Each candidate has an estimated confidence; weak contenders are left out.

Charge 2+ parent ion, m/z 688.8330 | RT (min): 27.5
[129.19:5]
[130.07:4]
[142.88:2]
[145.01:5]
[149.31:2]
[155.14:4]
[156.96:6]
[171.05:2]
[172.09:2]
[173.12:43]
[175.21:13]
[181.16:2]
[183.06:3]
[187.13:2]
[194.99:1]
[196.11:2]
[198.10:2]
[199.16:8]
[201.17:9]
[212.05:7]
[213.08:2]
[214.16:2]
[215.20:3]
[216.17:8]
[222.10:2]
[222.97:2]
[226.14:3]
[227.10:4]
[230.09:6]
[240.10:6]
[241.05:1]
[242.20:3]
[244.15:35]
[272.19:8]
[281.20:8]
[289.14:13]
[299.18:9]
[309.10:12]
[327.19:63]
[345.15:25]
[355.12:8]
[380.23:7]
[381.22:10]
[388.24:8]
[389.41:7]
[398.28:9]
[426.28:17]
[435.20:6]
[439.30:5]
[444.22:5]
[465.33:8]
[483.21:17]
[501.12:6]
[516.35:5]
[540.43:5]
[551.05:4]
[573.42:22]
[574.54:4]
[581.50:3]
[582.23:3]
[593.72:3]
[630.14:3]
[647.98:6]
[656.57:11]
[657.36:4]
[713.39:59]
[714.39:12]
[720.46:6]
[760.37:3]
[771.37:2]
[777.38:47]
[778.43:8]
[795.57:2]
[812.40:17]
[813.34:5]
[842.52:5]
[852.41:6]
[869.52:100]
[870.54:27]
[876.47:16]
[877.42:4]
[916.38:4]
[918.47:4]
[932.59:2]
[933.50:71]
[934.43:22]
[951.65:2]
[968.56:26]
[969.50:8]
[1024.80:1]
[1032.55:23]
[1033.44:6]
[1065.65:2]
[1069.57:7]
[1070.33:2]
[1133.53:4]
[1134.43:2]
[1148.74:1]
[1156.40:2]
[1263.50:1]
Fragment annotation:
* 175.21 = y(1)
* 289.14 = y(2)
* 388.24 = y(3)
* 516.35 = y(4)
* 573.42 = y(5)
* 720.46 = y(6)
* 777.38 = y(7)
* 876.47 = y(8)
* 933.50 = y(9)
* 1032.55 = y(10)
* 1133.53 = y(11)
* 173.12 = b(2)
* 244.15 = b(3)
* 345.15 = b(4)
* 444.22 = b(5)
* 501.12 = b(6)
* 657.36 = b(8)
* 272.19 = y(2)-NH3
* 760.37 = y(7)-NH3
* 916.38 = y(9)-NH3
* 155.14 = b(2)-H2O
* 226.14 = b(3)-H2O
* 327.19 = b(4)-H2O
* 426.28 = b(5)-H2O
* 483.21 = b(6)-H2O
* 582.23 = b(7)-H2O
* 145.01 = a(2)
* 216.17 = a(3)
* 574.54 = y(5) iso1
* 778.43 = y(7) iso1
* 877.42 = y(8) iso1
* 934.43 = y(9) iso1
* 1033.44 = y(10) iso1
* 1134.43 = y(11) iso1
Best candidate: DGATVGVGM(ox)GQVNR (confidence 99%)
Modified residues: oxidation on M9; Elemental formula: C54H93N19O21S; Explained intensity: 51%; Bonds covered: 12 of 13; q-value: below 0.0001; Protein match: Bifunctional purine biosynthesis protein PurH (purH, I7GFE4); Observed mass: 1375.651 Da; Residues the ladder does not order: D1-G2

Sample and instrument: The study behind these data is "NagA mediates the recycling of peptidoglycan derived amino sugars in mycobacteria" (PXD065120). Sample organism: Mycolicibacterium smegmatis. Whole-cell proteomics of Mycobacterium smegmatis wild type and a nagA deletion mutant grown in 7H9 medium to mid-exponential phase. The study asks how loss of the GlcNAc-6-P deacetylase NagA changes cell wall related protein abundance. Recorded for this sample: material: whole cells; medium: Middlebrook 7H9; time: mid-exponential phase (OD600 0.8); genotype: wild type. Proteins were cut into peptides with trypsin. Spectrometer: Orbitrap Fusion. Fragment tolerance: 0.5 m/z.